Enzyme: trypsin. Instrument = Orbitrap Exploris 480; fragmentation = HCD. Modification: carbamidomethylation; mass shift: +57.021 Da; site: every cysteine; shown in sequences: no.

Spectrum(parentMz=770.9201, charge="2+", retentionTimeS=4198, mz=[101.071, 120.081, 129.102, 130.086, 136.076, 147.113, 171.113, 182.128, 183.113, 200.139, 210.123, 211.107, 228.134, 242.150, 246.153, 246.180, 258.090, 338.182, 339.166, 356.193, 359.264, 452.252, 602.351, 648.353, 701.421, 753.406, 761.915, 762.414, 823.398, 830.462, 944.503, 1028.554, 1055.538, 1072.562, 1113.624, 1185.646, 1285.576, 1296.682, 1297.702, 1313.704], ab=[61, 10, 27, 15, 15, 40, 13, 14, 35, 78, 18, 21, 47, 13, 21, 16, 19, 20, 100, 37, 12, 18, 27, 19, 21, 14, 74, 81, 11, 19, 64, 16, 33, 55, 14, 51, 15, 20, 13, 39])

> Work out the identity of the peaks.
147.113 -> y1 +K, 246.180 -> y2 +V, 359.264 -> y3 +L, 602.351 -> y5 +NE, 701.421 -> y6 +V, 830.462 -> y7 +E, 944.503 -> y8 +N, 1072.562 -> y9 +Q, 1185.646 -> y10 +L, 1313.704 -> y11 +Q, 228.134 -> b2 +QV, 356.193 -> b3 +Q, 129.102 -> y1-H2O, 130.086 -> y1-NH3, 1055.538 -> y9-NH3, 1296.682 -> y11-NH3, 648.353 -> y11-H2O++, 210.123 -> b2-H2O, 211.107 -> b2-NH3, 338.182 -> b3-H2O, 339.166 -> b3-NH3, 452.252 -> b4-NH3, 823.398 -> b7-NH3, 101.071 -> a1, 200.139 -> a2, 761.915 -> p-H2O++, 242.150 -> internal QL, 762.414 -> p-H2O++ iso1

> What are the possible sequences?
QVQLQNEVNELVK
Assignment confidence: confident, 99%

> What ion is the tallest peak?
m/z 339.166 = b3-NH3; the first 3 residues (QVQ), charge 1+ after loss of ammonia.

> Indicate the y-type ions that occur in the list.
y1, y2, y3, y5, y6, y7, y8, y9, y10 and y11.